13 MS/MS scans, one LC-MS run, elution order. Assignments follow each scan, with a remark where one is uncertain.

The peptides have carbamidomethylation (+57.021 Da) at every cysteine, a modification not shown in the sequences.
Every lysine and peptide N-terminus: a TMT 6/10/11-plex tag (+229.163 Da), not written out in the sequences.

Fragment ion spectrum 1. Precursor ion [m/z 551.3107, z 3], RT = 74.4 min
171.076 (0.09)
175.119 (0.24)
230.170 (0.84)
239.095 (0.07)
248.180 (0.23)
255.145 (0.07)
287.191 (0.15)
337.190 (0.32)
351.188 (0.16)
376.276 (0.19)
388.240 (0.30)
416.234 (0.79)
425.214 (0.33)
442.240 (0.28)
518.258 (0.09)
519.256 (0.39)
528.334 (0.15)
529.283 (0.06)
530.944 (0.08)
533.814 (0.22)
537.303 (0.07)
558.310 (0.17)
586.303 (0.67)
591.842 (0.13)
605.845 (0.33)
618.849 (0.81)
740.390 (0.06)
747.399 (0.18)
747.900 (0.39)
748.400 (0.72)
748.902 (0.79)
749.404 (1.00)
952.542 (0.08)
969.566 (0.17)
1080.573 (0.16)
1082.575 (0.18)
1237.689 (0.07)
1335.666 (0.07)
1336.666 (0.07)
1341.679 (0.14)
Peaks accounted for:
230.170,cleaved tag
618.849,y10^2
416.234,b2
586.303,b4
605.845,b8^2
425.214,y4-NH3
388.240,a2
442.240,y4
175.119,y1
533.814,y8^2
969.566,y7
558.310,a4
287.191,b1
528.334,int P[+15.9949]GK
952.542,y7-NH3
255.145,y2-NH3
529.283,b3
Matches:
1. GEP[+15.9949]GPP[+15.9949]GKP[+15.9949]GPR (75%)

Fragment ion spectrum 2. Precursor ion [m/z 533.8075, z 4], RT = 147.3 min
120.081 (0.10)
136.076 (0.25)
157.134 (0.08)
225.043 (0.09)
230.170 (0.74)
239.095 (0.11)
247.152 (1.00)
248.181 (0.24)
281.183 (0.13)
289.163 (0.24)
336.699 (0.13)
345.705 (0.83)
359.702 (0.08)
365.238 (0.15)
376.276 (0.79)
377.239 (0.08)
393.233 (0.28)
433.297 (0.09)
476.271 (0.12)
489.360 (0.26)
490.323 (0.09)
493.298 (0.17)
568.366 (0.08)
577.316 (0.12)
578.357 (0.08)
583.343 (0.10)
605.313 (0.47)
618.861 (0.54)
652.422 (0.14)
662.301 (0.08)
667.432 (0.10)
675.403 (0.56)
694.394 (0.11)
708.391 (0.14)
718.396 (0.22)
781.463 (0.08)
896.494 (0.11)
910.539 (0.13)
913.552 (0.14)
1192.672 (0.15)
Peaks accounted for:
376.276,y1
230.170,cleaved tag
675.403,y9^2
618.861,y8^2
605.313,b3-CH4SO
393.233,b1
489.360,y2
136.076,immonium Y
718.396,b4-CH4SO
365.238,a1
652.422,y3
476.271,b2-CH4SO
896.494,y5
583.343,y7^2
781.463,y4
Matches:
1. YM[+15.9949]ELLALRDEYIK via the M+1 peak (90%)

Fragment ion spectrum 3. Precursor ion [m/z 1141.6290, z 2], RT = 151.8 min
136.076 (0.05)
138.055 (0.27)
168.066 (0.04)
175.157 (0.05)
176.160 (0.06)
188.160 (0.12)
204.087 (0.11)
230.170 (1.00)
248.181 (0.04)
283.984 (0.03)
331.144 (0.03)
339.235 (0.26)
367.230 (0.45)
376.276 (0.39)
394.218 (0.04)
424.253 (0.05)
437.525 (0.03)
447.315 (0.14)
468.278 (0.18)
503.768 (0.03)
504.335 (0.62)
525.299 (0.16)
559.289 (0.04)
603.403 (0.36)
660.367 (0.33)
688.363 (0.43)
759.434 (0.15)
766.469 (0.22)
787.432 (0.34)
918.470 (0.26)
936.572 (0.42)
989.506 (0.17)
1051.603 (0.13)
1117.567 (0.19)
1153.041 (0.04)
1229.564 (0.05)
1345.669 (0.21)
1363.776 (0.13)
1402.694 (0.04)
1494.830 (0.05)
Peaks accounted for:
230.170,cleaved tag
504.335,y3
367.230,b1
688.363,b4
936.572,y7
376.276,y1
603.403,y4
787.432,b5
660.367,a4
918.470,b6
339.235,a1
766.469,y5
1345.669,b10
1117.567,b8
468.278,b2
989.506,b7
525.299,b3
759.434,a5
447.315,y2
1363.776,y11
1051.603,y8
1494.830,y12
136.076,immonium Y
559.289,b8^2
1402.694,b11
331.144,int MAQ
Matches:
1. HTGYVMAQIDGLYVGAK via the M+1 peak (99%)

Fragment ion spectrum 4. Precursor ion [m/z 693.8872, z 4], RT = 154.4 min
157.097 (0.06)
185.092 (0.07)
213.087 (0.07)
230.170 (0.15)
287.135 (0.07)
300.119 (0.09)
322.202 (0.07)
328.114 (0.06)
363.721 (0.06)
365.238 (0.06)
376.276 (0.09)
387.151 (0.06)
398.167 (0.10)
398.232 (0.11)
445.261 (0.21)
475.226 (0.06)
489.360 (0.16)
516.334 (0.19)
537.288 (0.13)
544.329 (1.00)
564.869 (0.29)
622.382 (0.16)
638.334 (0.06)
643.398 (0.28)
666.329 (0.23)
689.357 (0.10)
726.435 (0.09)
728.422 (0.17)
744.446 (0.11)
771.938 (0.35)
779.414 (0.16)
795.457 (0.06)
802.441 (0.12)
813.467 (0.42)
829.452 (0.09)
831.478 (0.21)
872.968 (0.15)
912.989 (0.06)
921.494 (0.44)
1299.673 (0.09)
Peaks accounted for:
544.329,b4
921.494,y15^2
813.467,b7-H2O
771.938,y12^2
564.869,y8^2
643.398,b5
831.478,b7
445.261,b3
516.334,a4
728.422,y11^2
489.360,y2
622.382,y9^2
230.170,cleaved tag
872.968,y14^2
744.446,b6
726.435,b6-H2O
300.119,int PSD
829.452,y13^2
376.276,y1
185.092,int PS
213.087,int PD
157.097,int GV
912.989,y15-NH3^2
328.114,int PDD
387.151,int PSDS
Matches:
1. GTGVVTSVPSDSPDDIAALRDLK via the M+1 peak (99%)

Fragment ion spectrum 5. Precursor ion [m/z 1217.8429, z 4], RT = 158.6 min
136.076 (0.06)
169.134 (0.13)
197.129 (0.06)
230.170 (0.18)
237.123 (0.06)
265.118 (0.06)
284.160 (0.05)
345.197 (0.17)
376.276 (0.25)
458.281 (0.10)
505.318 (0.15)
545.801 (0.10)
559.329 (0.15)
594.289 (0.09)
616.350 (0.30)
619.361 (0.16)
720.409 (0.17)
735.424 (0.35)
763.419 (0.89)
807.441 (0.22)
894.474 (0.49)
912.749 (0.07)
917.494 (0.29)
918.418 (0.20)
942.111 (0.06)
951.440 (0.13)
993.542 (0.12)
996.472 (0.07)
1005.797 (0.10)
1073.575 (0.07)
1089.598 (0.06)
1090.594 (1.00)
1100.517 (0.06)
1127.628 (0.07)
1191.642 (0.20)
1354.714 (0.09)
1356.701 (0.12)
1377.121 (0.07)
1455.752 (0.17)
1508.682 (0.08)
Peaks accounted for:
1090.594,y8
763.419,b5
894.474,y6
735.424,a5
616.350,b4
917.494,b7
376.276,y1
807.441,y5
918.418,b22^3
1191.642,y9
230.170,cleaved tag
345.197,b1
720.409,y4
1455.752,y11
619.361,y3
505.318,y2
559.329,b3
951.440,b23^3
169.134,int PV-CO
1356.701,b11
993.542,y7
1005.797,b24^3
458.281,b2
545.801,y8^2
1354.714,y10
594.289,int PGPLND
1127.628,b9
1377.121,b22^2
1073.575,y8-NH3
1100.517,b27^3
136.076,immonium Y
197.129,int PV
265.118,int TY
237.123,int TY-CO
284.160,int PVS
Matches:
1. DLTGFPGPLNDQDNEDCINRHN[+0.9840]VYINGITYTPVSSTNEK via the M+1 peak (25%)
2. DLTGFPGPLNDQDN[+0.9840]EDCINRHNVYINGITYTPVSSTNEK via the M+1 peak (20%)
3. DLTGFPGPLNDQDNEDCIN[+0.9840]RHNVYINGITYTPVSSTNEK via the M+1 peak (20%)
4. DLTGFPGPLNDQDNEDCINRHNVYIN[+0.9840]GITYTPVSSTNEK via the M+1 peak (15%)

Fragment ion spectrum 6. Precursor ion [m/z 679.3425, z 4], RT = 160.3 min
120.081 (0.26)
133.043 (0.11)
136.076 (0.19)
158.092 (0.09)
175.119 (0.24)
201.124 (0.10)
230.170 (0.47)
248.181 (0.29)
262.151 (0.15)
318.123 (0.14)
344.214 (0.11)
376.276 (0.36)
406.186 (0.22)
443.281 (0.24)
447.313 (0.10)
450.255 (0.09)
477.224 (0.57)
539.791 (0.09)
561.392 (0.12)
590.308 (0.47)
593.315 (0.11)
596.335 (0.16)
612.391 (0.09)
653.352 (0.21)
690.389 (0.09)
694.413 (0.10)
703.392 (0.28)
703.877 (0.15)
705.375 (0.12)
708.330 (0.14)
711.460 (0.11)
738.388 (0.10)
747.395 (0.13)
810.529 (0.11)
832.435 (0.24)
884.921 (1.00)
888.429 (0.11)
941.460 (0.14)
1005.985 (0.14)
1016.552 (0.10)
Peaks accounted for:
884.921,b13^2
477.224,y4
590.308,y5
230.170,cleaved tag
703.392,y6
832.435,y7
175.119,y1
406.186,y3
653.352,b9^2
136.076,immonium Y
596.335,b8^2
703.877,b10^2
318.123,y2-NH3
941.460,b14^2
1005.985,b15^2
747.395,b11^2
133.043,immonium C(cam)
593.315,b3
738.388,b11-H2O^2
158.092,y1-NH3
539.791,b7^2
Matches:
1. YAELRDTINTSCDIELLAACR via the M+1 peak (99%)

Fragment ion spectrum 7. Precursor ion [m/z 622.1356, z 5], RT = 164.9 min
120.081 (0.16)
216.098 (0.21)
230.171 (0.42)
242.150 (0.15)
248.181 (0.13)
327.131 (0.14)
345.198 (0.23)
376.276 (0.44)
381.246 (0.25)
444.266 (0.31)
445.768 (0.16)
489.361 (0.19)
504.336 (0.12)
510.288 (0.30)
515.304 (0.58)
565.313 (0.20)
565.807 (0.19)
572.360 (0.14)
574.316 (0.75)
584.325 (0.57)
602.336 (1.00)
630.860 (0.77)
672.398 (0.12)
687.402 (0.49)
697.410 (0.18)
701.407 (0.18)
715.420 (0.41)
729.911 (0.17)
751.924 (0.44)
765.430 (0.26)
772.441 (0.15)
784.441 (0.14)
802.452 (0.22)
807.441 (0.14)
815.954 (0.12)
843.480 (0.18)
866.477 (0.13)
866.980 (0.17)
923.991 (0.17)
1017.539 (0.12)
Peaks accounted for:
602.336,b4
630.860,y8^2
574.316,y7^2
515.304,b3
584.325,b4-H2O
687.402,y9^2
751.924,y10^2
376.276,y1
230.171,cleaved tag
715.420,b5
444.266,b2
510.288,y6^2
381.246,y4^2
345.198,b1
802.452,b6
216.098,int SQ
565.313,y7-H2O^2
565.807,y7-NH3^2
697.410,b5-H2O
923.991,y13^2
866.980,y12^2+i
445.768,y5^2
242.150,int QL
807.441,y11-NH3^2
784.441,b6-H2O
866.477,y12^2
815.954,y11^2
504.336,y2
1017.539,b8
Matches:
1. DVASLSSQLQDTQELLQEETRQK via the M+2 peak (98%)

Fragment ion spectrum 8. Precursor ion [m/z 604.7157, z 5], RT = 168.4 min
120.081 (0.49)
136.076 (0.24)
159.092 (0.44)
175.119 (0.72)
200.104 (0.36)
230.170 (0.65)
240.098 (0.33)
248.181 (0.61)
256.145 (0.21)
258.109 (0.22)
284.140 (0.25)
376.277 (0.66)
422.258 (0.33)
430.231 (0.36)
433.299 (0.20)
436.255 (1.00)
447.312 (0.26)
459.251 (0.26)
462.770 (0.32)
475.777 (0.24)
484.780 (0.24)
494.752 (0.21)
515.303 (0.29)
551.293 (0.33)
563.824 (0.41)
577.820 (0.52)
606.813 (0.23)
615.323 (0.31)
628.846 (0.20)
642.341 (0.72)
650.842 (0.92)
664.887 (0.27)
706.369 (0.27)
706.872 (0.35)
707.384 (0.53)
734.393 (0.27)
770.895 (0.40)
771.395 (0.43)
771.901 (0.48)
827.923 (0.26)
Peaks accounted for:
650.842,y11^2
175.119,y1
230.170,cleaved tag
707.384,y12^2
771.901,y13^2
159.092,immonium W
771.395,y6-NH3
430.231,y7^2
551.293,y9^2
615.323,y10^2
459.251,b6-H2O^2
606.813,y10-NH3^2
494.752,y8^2
Matches:
1. RLMGM[+15.9949]TPWEQELAQLEAWVGRDR via the M+2 peak (55%)
2. RLM[+15.9949]GMTPWEQELAQLEAWVGRDR via the M+2 peak (25%)
The fragments leave the site open.

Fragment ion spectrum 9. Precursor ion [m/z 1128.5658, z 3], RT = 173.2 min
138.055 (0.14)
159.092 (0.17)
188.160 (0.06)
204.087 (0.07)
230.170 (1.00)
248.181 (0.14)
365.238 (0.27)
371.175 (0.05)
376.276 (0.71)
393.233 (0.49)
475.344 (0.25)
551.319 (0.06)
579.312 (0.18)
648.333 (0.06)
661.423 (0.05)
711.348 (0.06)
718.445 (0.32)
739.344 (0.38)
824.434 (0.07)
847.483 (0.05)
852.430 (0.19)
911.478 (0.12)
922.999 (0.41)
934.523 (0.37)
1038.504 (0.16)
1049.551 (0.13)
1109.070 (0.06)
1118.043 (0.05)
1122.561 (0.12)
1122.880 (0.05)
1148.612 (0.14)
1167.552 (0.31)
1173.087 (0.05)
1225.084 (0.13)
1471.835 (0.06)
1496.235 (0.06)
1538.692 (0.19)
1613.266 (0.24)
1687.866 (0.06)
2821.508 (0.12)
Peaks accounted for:
230.170,cleaved tag
376.276,y1
393.233,b1
922.999,y14^2
739.344,b3
934.523,y6
718.445,y4
1167.552,b6
365.238,a1
475.344,y2
852.430,b4
1538.692,b10
579.312,b2
159.092,immonium W
1038.504,b5
1148.612,y8
1049.551,y7
1225.084,b18^2
1122.561,parent-NH3^3
824.434,a4
711.348,a3
551.319,a2
1471.835,y11
1118.043,b16^2
661.423,y3
371.175,int CPL
847.483,y5
1173.087,y19^2
Matches:
1. YWCLWEGAQN[+0.9840]GRCPLLVDSEGWVK via the M+1 peak (90%)

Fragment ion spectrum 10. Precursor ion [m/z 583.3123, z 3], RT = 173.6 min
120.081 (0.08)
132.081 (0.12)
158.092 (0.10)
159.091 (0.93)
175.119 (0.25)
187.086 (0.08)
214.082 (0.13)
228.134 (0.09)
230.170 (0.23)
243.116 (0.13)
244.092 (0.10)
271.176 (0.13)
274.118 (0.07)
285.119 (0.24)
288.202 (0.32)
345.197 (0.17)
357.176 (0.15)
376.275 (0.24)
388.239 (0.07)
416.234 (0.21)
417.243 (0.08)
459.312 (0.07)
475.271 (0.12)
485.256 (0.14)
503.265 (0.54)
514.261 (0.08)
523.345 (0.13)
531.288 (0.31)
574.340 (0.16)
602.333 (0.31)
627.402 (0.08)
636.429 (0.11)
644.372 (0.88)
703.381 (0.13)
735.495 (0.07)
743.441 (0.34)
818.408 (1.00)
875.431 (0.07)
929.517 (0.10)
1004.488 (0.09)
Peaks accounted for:
818.408,b6
159.091,immonium W
644.372,y5
503.265,b3
743.441,y6
288.202,y2
602.333,b4
531.288,y4
175.119,y1
230.170,cleaved tag
416.234,b2
345.197,b1
574.340,a4
357.176,int INE
485.256,b3-H2O
271.176,y2-NH3
703.381,b5
475.271,a3
158.092,y1-NH3
244.092,int NE
929.517,y7
1004.488,b7
228.134,int IN
514.261,y4-NH3
417.243,y3
388.239,a2
Matches:
1. DASVTDWVINELR via the M+1 peak (99%)

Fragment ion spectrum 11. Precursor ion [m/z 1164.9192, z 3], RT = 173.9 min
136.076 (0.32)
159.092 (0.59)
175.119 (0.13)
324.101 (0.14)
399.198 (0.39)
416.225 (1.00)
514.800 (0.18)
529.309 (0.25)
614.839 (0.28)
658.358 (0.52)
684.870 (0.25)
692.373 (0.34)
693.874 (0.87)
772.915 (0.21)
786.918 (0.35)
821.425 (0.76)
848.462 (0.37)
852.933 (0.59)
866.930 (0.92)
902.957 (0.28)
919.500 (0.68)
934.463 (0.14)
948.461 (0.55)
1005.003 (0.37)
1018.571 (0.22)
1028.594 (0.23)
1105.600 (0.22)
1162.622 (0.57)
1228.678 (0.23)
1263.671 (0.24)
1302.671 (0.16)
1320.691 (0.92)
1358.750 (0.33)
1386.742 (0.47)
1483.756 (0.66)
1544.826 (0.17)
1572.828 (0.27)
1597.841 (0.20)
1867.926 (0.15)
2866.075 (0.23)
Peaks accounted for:
416.225,y4
866.930,b13^2
1320.691,y14
693.874,b11^2
919.500,y9
1483.756,y15
159.092,immonium W
1162.622,y12
948.461,b14^2
658.358,b10^2
1386.742,b11
399.198,y4-NH3
848.462,y8
1005.003,b15^2
786.918,b12^2
692.373,y6
1358.750,a11
136.076,immonium Y
614.839,b9^2
1572.828,b12
684.870,b11-H2O^2
529.309,y5
1263.671,y13
1228.678,b9
1028.594,b7
1105.600,y11
1018.571,y10
514.800,b7^2
1544.826,a12
1302.671,y14-H2O
324.101,int CY
175.119,y1
Matches:
1. SLREALEAESAWCYLYGTGSVAGVYLPGSR via the M+1 peak (99%)

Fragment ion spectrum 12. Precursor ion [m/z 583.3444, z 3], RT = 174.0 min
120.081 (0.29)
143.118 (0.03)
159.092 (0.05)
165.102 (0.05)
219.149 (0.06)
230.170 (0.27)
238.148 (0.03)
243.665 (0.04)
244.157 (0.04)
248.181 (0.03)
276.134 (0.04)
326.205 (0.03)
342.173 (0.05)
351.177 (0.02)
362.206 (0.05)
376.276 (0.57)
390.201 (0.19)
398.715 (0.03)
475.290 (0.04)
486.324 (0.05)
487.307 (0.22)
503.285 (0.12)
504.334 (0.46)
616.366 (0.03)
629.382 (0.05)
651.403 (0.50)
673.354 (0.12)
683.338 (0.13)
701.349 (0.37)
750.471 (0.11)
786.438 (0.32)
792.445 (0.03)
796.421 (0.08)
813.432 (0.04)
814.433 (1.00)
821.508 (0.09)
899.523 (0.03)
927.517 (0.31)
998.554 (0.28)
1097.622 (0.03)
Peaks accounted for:
814.433,b5
376.276,y1
651.403,y3
504.334,y2
701.349,b4
786.438,a5
927.517,b6
120.081,immonium F
998.554,b7
230.170,cleaved tag
487.307,y2-NH3
390.201,b1
683.338,b4-H2O
503.285,b2
673.354,a4
750.471,y4
821.508,y5
796.421,b5-H2O
486.324,y2-H2O
362.206,a1
244.157,y2-NH3^2
276.134,int FQ
475.290,a2
899.523,a6
1097.622,b8
326.205,y3^2
Matches:
1. CIE[-18.0106]SLIAVFQK (45%)
2. CIES[-18.0106]LIAVFQK (40%)
The fragments leave the site open.

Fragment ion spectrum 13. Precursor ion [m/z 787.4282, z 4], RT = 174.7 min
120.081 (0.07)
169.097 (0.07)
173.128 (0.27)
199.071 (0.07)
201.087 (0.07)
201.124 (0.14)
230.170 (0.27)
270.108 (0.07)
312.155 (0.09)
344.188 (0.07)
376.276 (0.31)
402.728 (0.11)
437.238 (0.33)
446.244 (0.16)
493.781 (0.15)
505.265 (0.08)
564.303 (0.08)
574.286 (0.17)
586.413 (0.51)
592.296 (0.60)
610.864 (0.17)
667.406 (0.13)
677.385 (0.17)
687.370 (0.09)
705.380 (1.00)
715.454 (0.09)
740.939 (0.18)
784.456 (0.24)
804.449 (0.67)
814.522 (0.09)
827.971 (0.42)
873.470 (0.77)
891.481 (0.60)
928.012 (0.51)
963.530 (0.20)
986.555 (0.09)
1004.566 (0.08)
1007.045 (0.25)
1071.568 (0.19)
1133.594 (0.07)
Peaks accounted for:
705.380,b5
873.470,b7-H2O
804.449,b6
592.296,b4
891.481,b7
928.012,y14^2
586.413,y3
827.971,y12^2
376.276,y1
173.128,int SL-CO
230.170,cleaved tag
1007.045,y16^2
784.456,y11^2
963.530,y15^2
1071.568,y17^2
740.939,y10^2
677.385,a5
610.864,y8^2
574.286,b4-H2O
201.124,int SL
667.406,y9^2
687.370,b5-H2O
715.454,y4
986.555,b8-H2O
814.522,y5
1004.566,b8
564.303,a4
505.265,b3
120.081,immonium F
201.087,int AE
Matches:
1. MGSSLVSIESAAESSFLSYRVEPLK via the M+1 peak (99%)

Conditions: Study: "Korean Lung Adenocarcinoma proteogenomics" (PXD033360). Species sampled: Homo sapiens. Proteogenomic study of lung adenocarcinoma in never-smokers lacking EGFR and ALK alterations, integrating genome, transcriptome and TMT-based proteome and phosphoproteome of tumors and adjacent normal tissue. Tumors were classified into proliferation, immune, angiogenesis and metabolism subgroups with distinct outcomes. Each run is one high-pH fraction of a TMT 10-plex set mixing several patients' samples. Recorded for this sample: material: lung tissue; clinical group: never-smoker lung adenocarcinoma without EGFR or ALK alteration; extract: tryptic peptides, high-pH reversed-phase fraction, global proteome; fraction: 9. Digestion was done with trypsin. Fragmentation: HCD; instrument: Q Exactive.